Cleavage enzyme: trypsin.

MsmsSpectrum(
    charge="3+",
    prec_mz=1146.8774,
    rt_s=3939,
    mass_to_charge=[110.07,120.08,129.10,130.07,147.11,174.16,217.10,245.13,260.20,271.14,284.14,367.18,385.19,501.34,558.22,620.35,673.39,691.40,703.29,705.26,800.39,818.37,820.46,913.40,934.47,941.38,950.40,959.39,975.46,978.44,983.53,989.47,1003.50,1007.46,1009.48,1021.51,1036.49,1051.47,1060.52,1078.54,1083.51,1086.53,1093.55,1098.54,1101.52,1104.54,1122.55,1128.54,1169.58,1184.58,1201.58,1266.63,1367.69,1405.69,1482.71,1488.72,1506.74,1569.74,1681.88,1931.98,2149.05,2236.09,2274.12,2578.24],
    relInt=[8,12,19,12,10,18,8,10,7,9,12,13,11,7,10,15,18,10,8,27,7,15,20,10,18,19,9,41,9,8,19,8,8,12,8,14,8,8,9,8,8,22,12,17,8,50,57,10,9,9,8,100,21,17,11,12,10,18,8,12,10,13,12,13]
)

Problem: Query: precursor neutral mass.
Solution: From (m/z − 1.00728) × 3 we get 3437.610 Da.

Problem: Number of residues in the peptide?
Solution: Peptide length = 32 residues.

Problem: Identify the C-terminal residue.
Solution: Lysine, written K.

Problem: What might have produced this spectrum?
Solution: AGALHGIAQDSTPWTFSESDTPADYFGDQLLK
Match probability: 99%
Could also be: -

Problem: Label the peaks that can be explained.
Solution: 110.07 = imm(H), 120.08 = imm(F), 147.11 = y1, 245.13 = b6-H2O++, 260.20 = y2, 284.14 = int(PW), 367.18 = int(TPW-H2O), 385.19 = int(TPW), 501.34 = y4, 620.35 = b7, 673.39 = y6, 691.40 = b8, 820.46 = y7, 934.47 = b10, 983.53 = y8, 1003.50 = b11-H2O, 1021.51 = b11, 1036.49 = b20++, 1098.54 = y9, 1101.52 = y19-H2O++, 1104.54 = b12-H2O, 1122.55 = b12, 1169.58 = y10, 1201.58 = b13-H2O, 1266.63 = y11, 1367.69 = y12, 1405.69 = b14, 1482.71 = y13, 1488.72 = b15-H2O, 1506.74 = b15, 1569.74 = y14